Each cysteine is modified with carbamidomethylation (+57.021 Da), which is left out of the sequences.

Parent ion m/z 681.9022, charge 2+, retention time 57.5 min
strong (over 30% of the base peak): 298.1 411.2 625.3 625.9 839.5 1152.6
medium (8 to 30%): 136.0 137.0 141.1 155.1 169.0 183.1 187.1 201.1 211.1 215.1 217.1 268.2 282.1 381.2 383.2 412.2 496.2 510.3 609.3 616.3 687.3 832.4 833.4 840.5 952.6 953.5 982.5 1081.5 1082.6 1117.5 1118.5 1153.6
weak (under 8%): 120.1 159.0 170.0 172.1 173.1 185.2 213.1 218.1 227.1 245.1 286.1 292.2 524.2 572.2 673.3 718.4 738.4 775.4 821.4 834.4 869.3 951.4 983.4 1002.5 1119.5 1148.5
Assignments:
- 155.1: y1
- 268.2: y2
- 381.2: y3
- 510.3: y4
- 609.3: y5
- 738.4: y6
- 839.5: y7
- 952.6: y8
- 1081.5: y9
- 1152.6: y10
- 211.1: b2
- 282.1: b3
- 411.2: b4
- 524.2: b5
- 625.3: b6
- 982.5: b9
- 821.4: y7-H2O
- 616.3: y11-H2O++
- 183.1: a2
- 383.2: a4
- 496.2: a5
- 412.2: b4 iso1
- 840.5: y7 iso1
- 953.5: y8 iso1
- 983.4: b9 iso1
- 1082.6: y9 iso1
- 1153.6: y10 iso1
Candidate peptides:
* LPAEITEVELLK(+8.01) (almost certain, 99%)
Modifications: a heavy SILAC label on K12
Elemental formula: C56[13C]6H107N11[15N]2O20
Mass error: +0.1 ppm
From protein: C-1-tetrahydrofolate synthase, mitochondrial (MIS1, P09440)
Residues: 103-114
Organism: Saccharomyces cerevisiae
Neutral mass: 1361.790 Da
Stretches of unproven order: L1-P2

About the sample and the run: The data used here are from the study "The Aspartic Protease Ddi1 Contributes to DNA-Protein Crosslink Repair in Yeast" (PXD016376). In terms of species, the sample is from Saccharomyces cerevisiae. Experimental condition: material: chromatin fraction. The digesting enzyme was trypsin. Data were collected with HCD fragmentation on Orbitrap Fusion. MS2 resolution: low (0.5 m/z tolerance).